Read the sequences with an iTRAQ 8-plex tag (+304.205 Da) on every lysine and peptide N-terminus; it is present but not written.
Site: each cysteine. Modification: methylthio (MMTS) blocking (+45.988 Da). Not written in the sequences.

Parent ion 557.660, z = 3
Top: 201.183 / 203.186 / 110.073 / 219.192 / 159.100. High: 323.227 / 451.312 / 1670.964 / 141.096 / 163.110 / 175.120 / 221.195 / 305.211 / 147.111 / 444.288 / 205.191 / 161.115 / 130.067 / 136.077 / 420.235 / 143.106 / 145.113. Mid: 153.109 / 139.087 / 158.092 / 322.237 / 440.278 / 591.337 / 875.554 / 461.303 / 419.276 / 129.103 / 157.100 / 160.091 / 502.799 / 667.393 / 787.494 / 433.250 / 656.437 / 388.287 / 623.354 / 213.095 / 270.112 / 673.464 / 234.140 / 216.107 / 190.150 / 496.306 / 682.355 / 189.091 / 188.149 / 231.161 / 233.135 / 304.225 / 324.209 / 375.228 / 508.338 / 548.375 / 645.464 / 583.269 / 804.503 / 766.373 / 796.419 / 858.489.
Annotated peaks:
m/z 231.161: b1^2
m/z 305.211: intact tag
m/z 451.312: y1
m/z 502.799: b6^2
m/z 645.464: a3
m/z 656.437: b3-NH3
m/z 667.393: y3
m/z 673.464: b3
m/z 787.494: b4-NH3
m/z 804.503: b4
m/z 875.554: b5
m/z 1670.964: parent
Suggested sequence: RLVMAESEK
How sure: probable
Molecular formula: C58[13C]14H127N19[15N]2O21S | Intensity explained: 16% | Backbone bonds with an ion: 6 of 8 | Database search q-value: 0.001 | Measured neutral mass: 1669.958 Da | Residues the ladder does not order: L2-V3, S7-E8

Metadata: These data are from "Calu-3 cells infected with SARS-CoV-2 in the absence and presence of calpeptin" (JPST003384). Organism(s): Homo sapiens. Sample details: strain: Calu-3; material: cells. Proteins were cut into peptides with trypsin. The instrument in this experiment was TripleTOF 5600.